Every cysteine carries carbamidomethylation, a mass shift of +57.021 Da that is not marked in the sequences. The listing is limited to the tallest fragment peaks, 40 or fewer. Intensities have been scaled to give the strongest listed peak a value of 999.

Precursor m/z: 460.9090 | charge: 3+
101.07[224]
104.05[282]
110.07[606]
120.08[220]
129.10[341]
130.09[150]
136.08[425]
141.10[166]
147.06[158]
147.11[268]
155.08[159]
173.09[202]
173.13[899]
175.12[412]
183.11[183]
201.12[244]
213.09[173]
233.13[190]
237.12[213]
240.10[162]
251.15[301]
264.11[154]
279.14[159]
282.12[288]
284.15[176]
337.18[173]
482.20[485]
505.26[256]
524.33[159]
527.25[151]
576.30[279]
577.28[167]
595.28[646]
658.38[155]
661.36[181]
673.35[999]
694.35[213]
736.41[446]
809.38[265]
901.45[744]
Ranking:
1) TDHQLLPATQEK | 99%
Modified residues: none
Molecular formula: C59H97N17O21
Matched intensity: 38%
Backbone bonds with an ion: 6 of 11
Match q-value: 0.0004
Source protein: Threonine--tRNA ligase 2, cytoplasmic (Tars3, Q8BLY2)
Protein positions: 132-143
Order not shown by the fragments: T1-Q4, T9-E11
Peak labels:
101.07[224] "Imm-Q"
104.05[282] "?"
110.07[606] "Imm-H"
120.08[220] "?"
129.10[341] "y1-18"
130.09[150] "y1-17"
136.08[425] "?"
141.10[166] "?"
147.06[158] "?"
147.11[268] "y1"
155.08[159] "?"
173.09[202] "?"
173.13[899] "?"
175.12[412] "?"
183.11[183] "?"
201.12[244] "?"
213.09[173] "?"
233.13[190] "?"
237.12[213] "?"
240.10[162] "?"
251.15[301] "?"
264.11[154] "?"
279.14[159] "?"
282.12[288] "?"
284.15[176] "?"
337.18[173] "y6^2+"
482.20[485] "b4"
505.26[256] "y4"
524.33[159] "?"
527.25[151] "internal PATQE"
576.30[279] "y5"
577.28[167] "?"
595.28[646] "b5"
658.38[155] "?"
661.36[181] "?"
673.35[999] "y6"
694.35[213] "?"
736.41[446] "?"
809.38[265] "?"
901.45[744] "?"

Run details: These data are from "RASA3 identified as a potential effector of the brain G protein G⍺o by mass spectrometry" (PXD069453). The sample was prepared from Mus musculus. Sample details: material: whole brain lysate immunoprecipitate; treatment: anti-Gαo IP, GDP; dose: 100 µM nucleotide; extract: gel plug in-gel tryptic digest. Proteolysis: trypsin. Run on Q Exactive Plus, fragmented with HCD.